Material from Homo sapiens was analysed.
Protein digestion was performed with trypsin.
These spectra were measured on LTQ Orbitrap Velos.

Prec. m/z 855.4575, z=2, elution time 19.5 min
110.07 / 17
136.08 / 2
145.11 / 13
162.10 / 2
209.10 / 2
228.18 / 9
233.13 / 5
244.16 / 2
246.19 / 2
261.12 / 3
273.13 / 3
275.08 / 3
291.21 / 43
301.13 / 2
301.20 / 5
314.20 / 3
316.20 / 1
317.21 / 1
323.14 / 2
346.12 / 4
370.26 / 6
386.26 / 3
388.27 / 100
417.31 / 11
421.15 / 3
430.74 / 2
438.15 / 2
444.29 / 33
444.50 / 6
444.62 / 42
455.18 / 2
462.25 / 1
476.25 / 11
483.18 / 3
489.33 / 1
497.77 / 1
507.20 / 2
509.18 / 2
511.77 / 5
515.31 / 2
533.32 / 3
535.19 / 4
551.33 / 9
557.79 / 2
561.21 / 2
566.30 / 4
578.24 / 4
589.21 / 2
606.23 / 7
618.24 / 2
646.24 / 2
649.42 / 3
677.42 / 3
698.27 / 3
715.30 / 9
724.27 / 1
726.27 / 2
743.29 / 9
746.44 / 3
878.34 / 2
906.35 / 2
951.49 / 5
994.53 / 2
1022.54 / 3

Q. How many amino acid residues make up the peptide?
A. Length: 10 residues.

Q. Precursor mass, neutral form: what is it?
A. Neutral mass: 1708.900 Da; formula: (m/z − 1.00728) × 2.

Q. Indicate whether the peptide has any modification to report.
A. Yes, the peptide carries an iTRAQ 4-plex tag on the N-terminus, an iTRAQ 4-plex tag on K1, carbamidomethylation on C4 and an iTRAQ 4-plex tag on K10.

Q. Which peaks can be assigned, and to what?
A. 291.21 -> y1 | 388.27 -> y2 | 551.33 -> y3 | 417.31 -> b1 | 677.42 -> b3 | 951.49 -> b5 | 476.25 -> b5(2+) | 1022.54 -> b6 | 511.77 -> b6(2+) | 370.26 -> y2-H2O | 533.32 -> y3-H2O | 649.42 -> a3 | 994.53 -> a6 | 209.10 -> internal AH | 233.13 -> internal PY-CO | 261.12 -> internal PY | 273.13 -> internal HY-CO | 275.08 -> internal C(cam)N | 301.13 -> internal HY | 323.14 -> internal NAH | 346.12 -> internal C(cam)NA | 421.15 -> internal PYC(cam) | 438.15 -> internal YC(cam)N | 483.18 -> internal C(cam)NAH | 509.18 -> internal YC(cam)NA | 535.19 -> internal PYC(cam)N | 606.23 -> internal PYC(cam)NA | 743.29 -> internal PYC(cam)NAH | 110.07 -> imm H | 136.08 -> imm Y | 145.11 -> tag ion

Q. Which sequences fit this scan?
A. (itraq4)-K(itraq4)PYC(cam)NAHYPK(itraq4), 0.99